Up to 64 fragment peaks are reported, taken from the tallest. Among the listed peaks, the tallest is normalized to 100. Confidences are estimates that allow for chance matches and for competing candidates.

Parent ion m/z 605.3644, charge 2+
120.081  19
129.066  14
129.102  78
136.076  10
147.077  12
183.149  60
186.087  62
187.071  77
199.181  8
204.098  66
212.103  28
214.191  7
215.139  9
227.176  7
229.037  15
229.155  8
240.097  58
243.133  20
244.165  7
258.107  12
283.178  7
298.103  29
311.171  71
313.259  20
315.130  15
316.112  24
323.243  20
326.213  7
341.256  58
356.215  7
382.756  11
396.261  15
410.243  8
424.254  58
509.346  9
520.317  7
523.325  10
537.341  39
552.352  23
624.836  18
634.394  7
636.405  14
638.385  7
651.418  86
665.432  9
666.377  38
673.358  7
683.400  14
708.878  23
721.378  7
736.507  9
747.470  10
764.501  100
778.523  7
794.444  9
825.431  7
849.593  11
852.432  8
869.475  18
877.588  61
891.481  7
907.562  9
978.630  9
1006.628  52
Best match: KIVPNVLLEQG
Match confidence: almost certain
Mass error: +1.1 ppm | Explained intensity: 69% | Bond coverage: 6 of 10 | Measured neutral mass: 1208.714 Da | Stretches of unproven order: K1-V3, P4-N5, Q10-G11
Interpreted peaks: 186.09 -> y2-H2O, 187.07 -> y2-NH3, 199.18 -> internal-LL-CO, 204.10 -> y2, 212.10 -> internal-PN, 214.19 -> a2, 215.14 -> internal-LE-CO, 227.18 -> internal-LL, 240.10 -> internal-EQ-H2O, 243.13 -> internal-LE, 258.11 -> internal-EQ, 311.17 -> internal-VPN, 313.26 -> a3, 315.13 -> y3-H2O, 316.11 -> y3-NH3, 323.24 -> b3-H2O, 326.21 -> b6^2+, 341.26 -> b3, 356.22 -> internal-LLE, 382.76 -> b7^2+, 410.24 -> internal-VPNV, 424.25 -> internal-IVPN, 537.34 -> internal-PNVLL, 552.35 -> b5, 634.39 -> b6-NH3, 651.42 -> b6, 736.51 -> a7, 747.47 -> b7-NH3, 764.50 -> b7, 849.59 -> a8, 869.48 -> y8, 877.59 -> b8, 978.63 -> a9, 1006.63 -> b9

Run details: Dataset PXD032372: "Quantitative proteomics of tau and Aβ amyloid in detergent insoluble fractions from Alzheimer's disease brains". The sample originates from Homo sapiens. Recorded for this sample: material: frontal cortex; clinical group: Alzheimer's disease. Digestion protease: Lys-N. The fragmentation method was HCD, and the measurements were made on Orbitrap Eclipse.